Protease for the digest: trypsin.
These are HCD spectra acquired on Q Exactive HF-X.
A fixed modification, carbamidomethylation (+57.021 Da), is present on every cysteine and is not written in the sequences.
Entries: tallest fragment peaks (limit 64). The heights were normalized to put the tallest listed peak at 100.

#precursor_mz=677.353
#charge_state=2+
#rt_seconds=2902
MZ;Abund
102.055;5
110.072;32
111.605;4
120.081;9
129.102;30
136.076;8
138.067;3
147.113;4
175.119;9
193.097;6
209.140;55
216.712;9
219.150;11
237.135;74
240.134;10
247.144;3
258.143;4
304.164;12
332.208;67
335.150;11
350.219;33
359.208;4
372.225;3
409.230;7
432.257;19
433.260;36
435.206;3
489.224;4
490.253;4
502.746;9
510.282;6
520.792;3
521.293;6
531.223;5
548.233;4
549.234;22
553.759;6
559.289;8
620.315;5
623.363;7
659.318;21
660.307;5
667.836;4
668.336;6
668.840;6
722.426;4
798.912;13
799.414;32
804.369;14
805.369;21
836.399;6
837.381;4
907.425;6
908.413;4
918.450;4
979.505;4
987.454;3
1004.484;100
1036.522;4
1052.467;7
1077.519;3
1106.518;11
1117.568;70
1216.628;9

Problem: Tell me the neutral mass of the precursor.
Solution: 1352.691 Da, i.e. (m/z − 1.00728) × 2.

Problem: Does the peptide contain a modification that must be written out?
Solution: No modification to report.

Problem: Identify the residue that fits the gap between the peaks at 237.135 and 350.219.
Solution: The gap is 113.084, which matches leucine or isoleucine (L/I), residue mass 113.084.

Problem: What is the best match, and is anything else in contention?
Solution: HVLPASETACLR (prob. 98%)

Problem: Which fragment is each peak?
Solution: {"imm E": 102.055, "imm H": 110.072, "y1": 175.119, "a2": 209.140, "b2": 237.135, "b3-H2O": 332.208, "b3": 350.219, "y9²⁺": 502.746, "y10²⁺": 559.289, "y5": 620.315, "p-NH3²⁺": 668.840, "y7": 836.399, "y8": 907.425, "y9-NH3": 987.454, "y9": 1004.484, "y10": 1117.568, "y11": 1216.628}

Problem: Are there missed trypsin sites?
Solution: There are none.

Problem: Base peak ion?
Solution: The ion y9 accounts for m/z 1004.484: the last 9 residues (PASETACLR), charge 1+.